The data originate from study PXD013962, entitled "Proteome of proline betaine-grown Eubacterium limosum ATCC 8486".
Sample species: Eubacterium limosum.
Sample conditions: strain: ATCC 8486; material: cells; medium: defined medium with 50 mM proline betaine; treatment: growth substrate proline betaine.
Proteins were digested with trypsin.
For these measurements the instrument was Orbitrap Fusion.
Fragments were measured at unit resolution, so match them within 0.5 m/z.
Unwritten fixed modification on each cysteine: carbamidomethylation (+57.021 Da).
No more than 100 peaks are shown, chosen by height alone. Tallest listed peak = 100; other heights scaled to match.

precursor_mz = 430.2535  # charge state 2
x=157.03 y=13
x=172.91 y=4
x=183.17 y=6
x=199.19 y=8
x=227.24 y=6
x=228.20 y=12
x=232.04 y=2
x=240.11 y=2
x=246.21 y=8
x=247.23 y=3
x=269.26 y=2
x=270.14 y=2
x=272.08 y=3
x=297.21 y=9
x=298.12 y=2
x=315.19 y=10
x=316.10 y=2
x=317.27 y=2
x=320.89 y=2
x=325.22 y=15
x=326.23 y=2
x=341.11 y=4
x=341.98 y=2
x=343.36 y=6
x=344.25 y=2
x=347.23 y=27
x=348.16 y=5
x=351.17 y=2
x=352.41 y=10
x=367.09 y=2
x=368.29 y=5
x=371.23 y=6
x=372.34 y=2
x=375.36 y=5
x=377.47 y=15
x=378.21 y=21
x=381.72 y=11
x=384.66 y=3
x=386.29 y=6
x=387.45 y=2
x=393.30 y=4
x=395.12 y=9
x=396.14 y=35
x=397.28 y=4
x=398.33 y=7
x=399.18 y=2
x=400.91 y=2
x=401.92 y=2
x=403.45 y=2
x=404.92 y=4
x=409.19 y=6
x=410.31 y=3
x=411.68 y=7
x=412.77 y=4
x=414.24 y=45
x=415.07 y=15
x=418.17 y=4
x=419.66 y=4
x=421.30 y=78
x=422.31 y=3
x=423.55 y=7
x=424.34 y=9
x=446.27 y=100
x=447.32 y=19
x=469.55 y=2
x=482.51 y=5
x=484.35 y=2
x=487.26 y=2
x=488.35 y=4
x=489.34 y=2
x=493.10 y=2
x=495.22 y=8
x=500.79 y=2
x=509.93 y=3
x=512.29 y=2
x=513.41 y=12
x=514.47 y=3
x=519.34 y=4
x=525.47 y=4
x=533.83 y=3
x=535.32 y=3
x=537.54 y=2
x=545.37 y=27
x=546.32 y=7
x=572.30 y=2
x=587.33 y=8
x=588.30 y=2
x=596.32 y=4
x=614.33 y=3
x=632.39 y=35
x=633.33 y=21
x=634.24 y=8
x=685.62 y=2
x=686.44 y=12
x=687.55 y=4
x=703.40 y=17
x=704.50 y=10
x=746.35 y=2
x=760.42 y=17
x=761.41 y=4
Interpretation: VGASVVTAR (prob. 99%)
Molecular formula: C36H66N12O12; Intensity explained: 57%; Bond coverage: 7 of 8; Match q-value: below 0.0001; Source protein: Flavodoxin family protein (B2M23_09710, A0AAC9QUH4); Position in protein: 112-120
Peak assignments: b2 (157.03), b3 (228.20), y2 (246.21), b4-18 (297.21), b4 (315.19), y3 (347.23), y7^2 (352.41), b5 (414.24), b5+i (415.07), precursor-18^2 (421.30), y4 (446.27), y4+i (447.32), b6-18 (495.22), b6 (513.41), b6+i (514.47), y5 (545.37), y5+i (546.32), b7-18 (596.32), y6 (632.39), y7-17 (686.44), y7-17+i (687.55), y7 (703.40), y8 (760.42), y8+i (761.41)